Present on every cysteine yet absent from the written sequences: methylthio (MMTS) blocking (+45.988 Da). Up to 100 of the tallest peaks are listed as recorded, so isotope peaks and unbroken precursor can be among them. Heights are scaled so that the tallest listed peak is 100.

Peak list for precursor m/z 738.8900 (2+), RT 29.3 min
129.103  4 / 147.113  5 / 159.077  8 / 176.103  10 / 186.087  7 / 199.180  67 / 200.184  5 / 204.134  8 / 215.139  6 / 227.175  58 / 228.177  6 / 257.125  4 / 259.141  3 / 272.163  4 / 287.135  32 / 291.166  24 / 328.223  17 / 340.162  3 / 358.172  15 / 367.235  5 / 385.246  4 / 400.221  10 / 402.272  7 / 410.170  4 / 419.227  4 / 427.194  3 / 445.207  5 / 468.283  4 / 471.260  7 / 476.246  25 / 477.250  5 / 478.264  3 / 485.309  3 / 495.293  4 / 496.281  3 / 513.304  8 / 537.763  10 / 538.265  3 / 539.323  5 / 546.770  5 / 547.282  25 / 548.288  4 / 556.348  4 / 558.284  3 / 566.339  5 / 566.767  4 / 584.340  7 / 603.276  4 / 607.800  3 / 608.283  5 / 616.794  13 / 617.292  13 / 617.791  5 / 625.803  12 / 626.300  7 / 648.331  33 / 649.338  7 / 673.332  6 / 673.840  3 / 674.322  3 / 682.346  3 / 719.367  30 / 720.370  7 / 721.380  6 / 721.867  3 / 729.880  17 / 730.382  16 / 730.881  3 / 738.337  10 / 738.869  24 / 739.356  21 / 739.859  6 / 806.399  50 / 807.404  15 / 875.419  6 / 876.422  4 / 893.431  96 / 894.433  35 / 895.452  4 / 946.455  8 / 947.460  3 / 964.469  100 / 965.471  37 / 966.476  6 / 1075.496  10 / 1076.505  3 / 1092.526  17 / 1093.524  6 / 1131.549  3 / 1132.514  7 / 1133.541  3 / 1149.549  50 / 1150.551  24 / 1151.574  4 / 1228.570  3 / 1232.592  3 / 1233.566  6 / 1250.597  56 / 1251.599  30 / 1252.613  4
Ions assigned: 147.113 y1; 204.134 y2; 291.166 y3; 419.227 y4; 476.246 y5; 547.282 y6; 648.331 y7; 719.367 y8; 806.399 y9; 893.431 y10; 964.469 y11; 1092.526 y12; 546.770 y12++; 1149.549 y13; 1250.597 y14; 625.803 y14++; 682.346 y15++; 227.175 b2; 328.223 b3; 385.246 b4; 513.304 b5; 584.340 b6; 129.103 y1-H2O; 875.419 y10-H2O; 946.455 y11-H2O; 1075.496 y12-NH3; 537.763 y12-H2O++; 1131.549 y13-H2O; 1132.514 y13-NH3; 566.767 y13-NH3++; 1232.592 y14-H2O; 1233.566 y14-NH3; 616.794 y14-H2O++; 617.292 y14-NH3++; 673.332 y15-H2O++; 367.235 b4-H2O; 495.293 b5-H2O; 496.281 b5-NH3; 199.180 a2; 485.309 a5; 556.348 a6; 729.880 p-H2O++; 159.077 int TG; 186.087 int GQ; 215.139 int LT; 257.125 int GQA; 272.163 int LTG; 287.135 int TGQ; 358.172 int TGQA; 400.221 int LTGQ; 200.184 a2 13C; 228.177 b2 13C; 477.250 y5 13C; 538.265 y12-H2O++ 13C; 548.288 y6 13C; 617.791 y14-NH3++ 13C; 626.300 y14++ 13C; 649.338 y7 13C; 673.840 y15-H2O++ 13C; 720.370 y8 13C; 721.380 y8 13C2; 730.382 p-H2O++ 13C; 730.881 p-H2O++ 13C2; 807.404 y9 13C; 876.422 y10-H2O 13C; 894.433 y10 13C; 947.460 y11-H2O 13C; 965.471 y11 13C; 966.476 y11 13C2; 1076.505 y12-NH3 13C; 1093.524 y12 13C; 1150.551 y13 13C; 1251.599 y14 13C; 1252.613 y14 13C2
Suggested sequence: LLTGQASSATAGQSGK (99%)
Chemical formula: C60H105N19O24
Calculated mass: 1475.7580 Da
Intensity explained: 88%
Bond coverage: 15 of 15
Protein match: Acyl-CoA dehydrogenase family, member 10 (Acad10, A0ABZ3NNP8)
Protein positions: 569-584
Protein's organism: Rattus norvegicus
Order not shown by the fragments: none

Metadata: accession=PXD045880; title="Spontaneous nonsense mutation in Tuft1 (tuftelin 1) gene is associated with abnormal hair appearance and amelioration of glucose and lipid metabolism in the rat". Species sampled: Rattus norvegicus. Conditions of this sample: strain: BXH6 recombinant inbred; material: liver; genotype: wild type. The peptides come from proteins digested with trypsin. Setup: Orbitrap Exploris 480, HCD.